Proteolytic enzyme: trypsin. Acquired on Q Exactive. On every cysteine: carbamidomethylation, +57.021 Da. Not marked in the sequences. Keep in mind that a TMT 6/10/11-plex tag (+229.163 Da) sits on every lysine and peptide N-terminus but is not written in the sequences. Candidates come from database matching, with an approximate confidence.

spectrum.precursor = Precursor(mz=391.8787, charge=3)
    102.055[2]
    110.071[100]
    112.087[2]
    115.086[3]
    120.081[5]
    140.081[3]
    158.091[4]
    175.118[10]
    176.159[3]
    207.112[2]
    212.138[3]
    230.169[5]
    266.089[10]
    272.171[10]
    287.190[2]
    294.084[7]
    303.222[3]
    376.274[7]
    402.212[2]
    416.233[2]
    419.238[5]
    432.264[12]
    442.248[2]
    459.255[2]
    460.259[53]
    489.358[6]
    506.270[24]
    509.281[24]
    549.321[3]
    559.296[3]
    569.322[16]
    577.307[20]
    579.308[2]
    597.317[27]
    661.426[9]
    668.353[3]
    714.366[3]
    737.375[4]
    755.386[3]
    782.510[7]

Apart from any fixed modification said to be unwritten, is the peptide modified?
No modifications to list.

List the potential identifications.
1. TEHASFPR | very strong

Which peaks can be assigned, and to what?
immonium E at 102.055, immonium H at 110.071, immonium R-17 at 112.087, immonium F at 120.081, y(1)-17 at 158.091, y(1) at 175.118, tag ion at 230.169, y(2) at 272.171, a(1) at 303.222, y(3)-17 at 402.212, y(3) at 419.238, a(2) at 432.264, b(2)-18 at 442.248, b(2) at 460.259, y(4) at 506.270, y(5)-18 at 559.296, a(3) at 569.322, y(5) at 577.307, b(3)-18 at 579.308, b(3) at 597.317, b(4) at 668.353, y(6) at 714.366, b(5)-18 at 737.375, b(5) at 755.386

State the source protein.
Dedicator of cytokinesis C/D N-terminal domain-containing protein (NEMVEDRAFT_v1g217669, A7SUF8), residues 38 to 45.

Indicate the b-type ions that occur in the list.
b2, b3, b4 and b5.

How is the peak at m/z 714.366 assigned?
Assignment for m/z 714.366: y(6), i.e. the last 6 residues (HASFPR), charge 1+.